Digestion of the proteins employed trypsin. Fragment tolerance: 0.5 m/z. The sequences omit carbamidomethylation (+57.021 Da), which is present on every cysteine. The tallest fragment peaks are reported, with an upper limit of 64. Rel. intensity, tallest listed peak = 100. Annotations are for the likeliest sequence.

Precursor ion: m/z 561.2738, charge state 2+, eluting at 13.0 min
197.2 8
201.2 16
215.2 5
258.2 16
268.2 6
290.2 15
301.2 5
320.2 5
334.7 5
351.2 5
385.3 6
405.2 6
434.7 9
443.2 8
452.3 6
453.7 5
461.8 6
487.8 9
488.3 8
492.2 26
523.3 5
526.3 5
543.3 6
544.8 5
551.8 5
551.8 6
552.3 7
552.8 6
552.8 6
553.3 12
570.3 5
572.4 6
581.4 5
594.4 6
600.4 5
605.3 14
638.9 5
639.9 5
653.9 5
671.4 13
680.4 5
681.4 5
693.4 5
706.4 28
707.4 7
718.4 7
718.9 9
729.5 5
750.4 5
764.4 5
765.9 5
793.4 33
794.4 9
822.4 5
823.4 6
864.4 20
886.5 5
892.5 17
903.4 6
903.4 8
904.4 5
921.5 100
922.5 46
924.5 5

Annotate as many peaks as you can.
201.2: b2; 258.2: b3; 290.2: y2; 301.2: a4; 405.2: y3; 492.2: y4; 605.3: y5; 706.4: y6; 707.4: y6 13C; 793.4: y7; 794.4: y7 13C; 864.4: y8; 903.4: y9-H2O; 921.5: y9; 922.5: y9 13C

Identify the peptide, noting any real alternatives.
TVGASTLSDDR
Chance of being right: 99%
Runners-up: n/a

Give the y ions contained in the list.
y2, y3, y4, y5, y6, y7, y8 and y9.

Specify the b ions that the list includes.
b2 and b3.